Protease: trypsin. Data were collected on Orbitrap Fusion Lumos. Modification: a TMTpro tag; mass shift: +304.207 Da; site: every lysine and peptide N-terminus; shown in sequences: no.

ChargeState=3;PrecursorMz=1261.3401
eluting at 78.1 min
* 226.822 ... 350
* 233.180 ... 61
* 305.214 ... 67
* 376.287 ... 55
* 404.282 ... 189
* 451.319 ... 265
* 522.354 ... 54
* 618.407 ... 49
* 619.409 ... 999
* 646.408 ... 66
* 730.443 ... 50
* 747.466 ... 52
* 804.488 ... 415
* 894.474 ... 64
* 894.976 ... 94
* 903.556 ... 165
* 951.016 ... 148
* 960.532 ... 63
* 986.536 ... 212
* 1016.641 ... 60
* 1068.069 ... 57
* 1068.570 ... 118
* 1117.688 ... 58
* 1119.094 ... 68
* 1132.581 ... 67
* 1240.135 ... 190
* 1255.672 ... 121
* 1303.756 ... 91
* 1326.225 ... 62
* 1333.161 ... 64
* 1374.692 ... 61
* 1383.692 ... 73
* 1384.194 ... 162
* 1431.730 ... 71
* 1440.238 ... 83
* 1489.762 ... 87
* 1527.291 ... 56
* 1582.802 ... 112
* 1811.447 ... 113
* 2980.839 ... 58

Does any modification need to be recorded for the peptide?
None.

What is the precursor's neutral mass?
3780.998 Da, which is the difference m/z − 1.00728 multiplied by 3.

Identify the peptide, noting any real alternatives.
VLENAEGDRTTPSIIAYTQDGETLVGQPAK (99%)

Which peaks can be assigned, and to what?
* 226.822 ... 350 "?"
* 233.180 ... 61 "?"
* 305.214 ... 67 "whole tag"
* 376.287 ... 55 "a1"
* 404.282 ... 189 "b1"
* 451.319 ... 265 "y1"
* 522.354 ... 54 "y2"
* 618.407 ... 49 "a3"
* 619.409 ... 999 "y3"
* 646.408 ... 66 "b3"
* 730.443 ... 50 "y4-NH3"
* 747.466 ... 52 "y4"
* 804.488 ... 415 "y5"
* 894.474 ... 64 "b14^2"
* 894.976 ... 94 "b14^2 M+1"
* 903.556 ... 165 "y6"
* 951.016 ... 148 "b15^2"
* 960.532 ... 63 "b6"
* 986.536 ... 212 "b16^2"
* 1016.641 ... 60 "y7"
* 1068.069 ... 57 "b17^2"
* 1068.570 ... 118 "b17^2 M+1"
* 1117.688 ... 58 "y8"
* 1119.094 ... 68 "?"
* 1132.581 ... 67 "b8"
* 1240.135 ... 190 "b20^2"
* 1255.672 ... 121 "parent-NH3^3"
* 1303.756 ... 91 "y10"
* 1326.225 ... 62 "?"
* 1333.161 ... 64 "b22^2"
* 1374.692 ... 61 "b23-H2O^2"
* 1383.692 ... 73 "b23^2"
* 1384.194 ... 162 "b23^2 M+1"
* 1431.730 ... 71 "b24-NH3^2"
* 1440.238 ... 83 "b24^2"
* 1489.762 ... 87 "b25^2"
* 1527.291 ... 56 "?"
* 1582.802 ... 112 "?"
* 1811.447 ... 113 "?"
* 2980.839 ... 58 "?"

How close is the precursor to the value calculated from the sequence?
Using the theoretical m/z of 1261.3416, one obtains an error of -1.2 ppm.

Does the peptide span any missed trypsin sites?
1, located after R9.

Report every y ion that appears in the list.
y1, y2, y3, y4, y5, y6, y7, y8 and y10.